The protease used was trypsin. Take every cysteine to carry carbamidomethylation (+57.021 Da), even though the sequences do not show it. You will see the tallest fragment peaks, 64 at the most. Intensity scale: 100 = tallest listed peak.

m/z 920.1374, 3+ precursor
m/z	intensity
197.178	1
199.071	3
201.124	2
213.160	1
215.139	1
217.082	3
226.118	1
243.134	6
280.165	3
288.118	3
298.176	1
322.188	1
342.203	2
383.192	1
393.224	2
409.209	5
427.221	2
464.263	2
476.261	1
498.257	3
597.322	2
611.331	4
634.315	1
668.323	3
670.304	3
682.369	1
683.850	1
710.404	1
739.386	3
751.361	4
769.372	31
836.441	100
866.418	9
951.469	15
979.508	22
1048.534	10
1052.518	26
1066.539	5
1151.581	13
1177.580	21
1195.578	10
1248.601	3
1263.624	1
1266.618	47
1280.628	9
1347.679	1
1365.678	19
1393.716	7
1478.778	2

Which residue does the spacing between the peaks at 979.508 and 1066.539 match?
It works out to 87.031, which fits serine (S) (residue mass 87.032).

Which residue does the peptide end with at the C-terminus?
R (arginine).

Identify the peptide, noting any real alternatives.
TPGLDGEVPISEAVLEVTDPGAFAAFR (confidence 98%)

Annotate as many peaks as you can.
| m/z | ion |
|---|---|
| 322.19 | y2 |
| 393.22 | y3 |
| 464.26 | y4 |
| 611.33 | y5 |
| 682.37 | y6 |
| 739.39 | y7 |
| 836.44 | y8 |
| 951.47 | y9 |
| 1052.52 | y10 |
| 1151.58 | y11 |
| 1280.63 | y12 |
| 1393.72 | y13 |
| 670.30 | b7 |
| 769.37 | b8 |
| 866.42 | b9 |
| 979.51 | b10 |
| 1066.54 | b11 |
| 1195.58 | b12 |
| 1266.62 | b13 |
| 1365.68 | b14 |
| 1478.78 | b15 |
| 751.36 | b8-H2O |
| 1048.53 | b11-H2O |
| 1177.58 | b12-H2O |
| 1248.60 | b13-H2O |
| 1347.68 | b14-H2O |
| 199.07 | int SE-H2O |
| 201.12 | int IS |
| 213.16 | int VL |
| 215.14 | int LE-CO |
| 217.08 | int SE |
| 226.12 | int PGA |
| 243.13 | int LE |
| 280.17 | int PIS-H2O |
| 288.12 | int SEA |
| 298.18 | int PIS |
| 342.20 | int VLE |
| 383.19 | int PGLD |
| 427.22 | int PISE |
| 498.26 | int PISEA |
| 597.32 | int PISEAV |

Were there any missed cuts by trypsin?
None present.

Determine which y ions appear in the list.
y2, y3, y4, y5, y6, y7, y8, y9, y10, y11, y12 and y13.

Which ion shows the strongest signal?
Ion y8 is the peak at m/z 836.441: the last 8 residues (PGAFAAFR), charge 1+.